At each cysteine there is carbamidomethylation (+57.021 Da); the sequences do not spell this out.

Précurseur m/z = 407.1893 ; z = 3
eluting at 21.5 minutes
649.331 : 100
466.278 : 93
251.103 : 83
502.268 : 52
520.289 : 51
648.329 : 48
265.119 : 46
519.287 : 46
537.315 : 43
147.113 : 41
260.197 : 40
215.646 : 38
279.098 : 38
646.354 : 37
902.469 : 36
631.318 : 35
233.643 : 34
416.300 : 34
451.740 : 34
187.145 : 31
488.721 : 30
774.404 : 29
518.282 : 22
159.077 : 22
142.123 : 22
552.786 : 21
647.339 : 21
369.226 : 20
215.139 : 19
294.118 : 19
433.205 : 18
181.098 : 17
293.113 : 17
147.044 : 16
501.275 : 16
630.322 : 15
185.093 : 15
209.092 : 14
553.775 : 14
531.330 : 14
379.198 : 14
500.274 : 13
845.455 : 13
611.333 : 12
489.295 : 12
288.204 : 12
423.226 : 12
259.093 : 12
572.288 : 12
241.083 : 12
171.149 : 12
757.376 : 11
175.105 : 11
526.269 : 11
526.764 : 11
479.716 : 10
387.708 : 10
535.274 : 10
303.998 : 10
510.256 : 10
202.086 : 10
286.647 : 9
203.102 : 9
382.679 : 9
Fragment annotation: {"147.11": "y1 +K", "489.30": "y3 +WR", "382.68": "y5++ +CD", "433.21": "y6++ +T", "488.72": "y7-NH3++", "209.09": "b2-H2O"}
Peptide call: EPQTCDWRK
Chance of being right: 60%
Also possible: none found

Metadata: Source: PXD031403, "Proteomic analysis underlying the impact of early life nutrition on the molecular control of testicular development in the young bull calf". Sample origin: Bos taurus. Experimental condition: material: testes parenchyma. The protease used was trypsin. The spectra come from Q Exactive, and fragmentation was by HCD.